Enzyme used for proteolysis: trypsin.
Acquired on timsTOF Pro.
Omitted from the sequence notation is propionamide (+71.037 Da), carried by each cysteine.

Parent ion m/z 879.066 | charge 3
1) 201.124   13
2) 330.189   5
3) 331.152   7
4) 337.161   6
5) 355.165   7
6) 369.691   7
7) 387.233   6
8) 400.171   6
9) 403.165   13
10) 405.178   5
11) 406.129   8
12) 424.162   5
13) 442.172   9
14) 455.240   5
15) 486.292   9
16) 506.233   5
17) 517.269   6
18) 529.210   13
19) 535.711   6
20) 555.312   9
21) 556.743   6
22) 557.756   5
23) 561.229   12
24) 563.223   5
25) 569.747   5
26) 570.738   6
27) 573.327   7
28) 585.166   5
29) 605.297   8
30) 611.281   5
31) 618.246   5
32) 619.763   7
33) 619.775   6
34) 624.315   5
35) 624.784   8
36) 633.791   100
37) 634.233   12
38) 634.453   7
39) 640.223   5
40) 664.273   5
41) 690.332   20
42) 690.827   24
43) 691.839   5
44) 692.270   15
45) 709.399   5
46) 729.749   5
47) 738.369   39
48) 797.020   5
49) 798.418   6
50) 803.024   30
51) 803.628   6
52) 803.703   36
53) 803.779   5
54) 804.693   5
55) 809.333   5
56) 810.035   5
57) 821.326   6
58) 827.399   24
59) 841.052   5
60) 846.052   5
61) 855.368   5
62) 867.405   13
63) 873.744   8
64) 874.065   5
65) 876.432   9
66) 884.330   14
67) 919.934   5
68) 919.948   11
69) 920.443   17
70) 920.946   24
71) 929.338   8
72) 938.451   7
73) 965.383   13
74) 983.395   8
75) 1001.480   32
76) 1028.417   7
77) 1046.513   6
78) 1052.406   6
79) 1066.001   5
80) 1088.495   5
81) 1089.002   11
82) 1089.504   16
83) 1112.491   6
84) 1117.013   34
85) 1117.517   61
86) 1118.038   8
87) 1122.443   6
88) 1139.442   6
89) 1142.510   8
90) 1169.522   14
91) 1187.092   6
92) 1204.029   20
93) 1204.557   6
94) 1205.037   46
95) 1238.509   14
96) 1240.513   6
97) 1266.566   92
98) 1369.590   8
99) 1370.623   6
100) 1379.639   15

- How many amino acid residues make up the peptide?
  A total of 23 residues.

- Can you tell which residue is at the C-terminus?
  Lysine, i.e. K.

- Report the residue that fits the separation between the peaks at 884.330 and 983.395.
  Gap 99.065: valine (V), residue mass 99.068.

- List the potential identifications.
  DLCGCYSVSSVLPGCAEPWNHGK
Confidence in the match: 99%

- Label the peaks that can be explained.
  [(455.240, "y4"), (738.369, "y6 +PW"), (369.691, "y6++"), (867.405, "y7 +E"), (938.451, "y8 +A"), (1112.491, "y9 +C"), (556.743, "y9++"), (1169.522, "y10 +G"), (1266.566, "y11 +P"), (633.791, "y11++"), (1379.639, "y12 +L"), (690.332, "y12++"), (876.432, "y16++"), (919.948, "y17++ +S"), (1001.480, "y18++ +Y"), (1088.495, "y19++ +C"), (1117.013, "y20++ +G"), (1204.029, "y21++ +C"), (803.024, "y21+++"), (403.165, "b3 +DLC"), (634.233, "b5 +GC"), (884.330, "b7 +YS"), (983.395, "b8 +V"), (1369.590, "b12"), (920.443, "y8-H2O"), (624.784, "y11-H2O++"), (442.172, "b4-H2O"), (965.383, "b8-H2O"), (1052.406, "b9-H2O"), (1139.442, "b10-H2O"), (1238.509, "b11-H2O"), (201.124, "a2"), (529.210, "int PGCAE"), (1089.002, "y19++ 13C"), (1089.504, "y19++ 13C2"), (1117.517, "y20++ 13C")]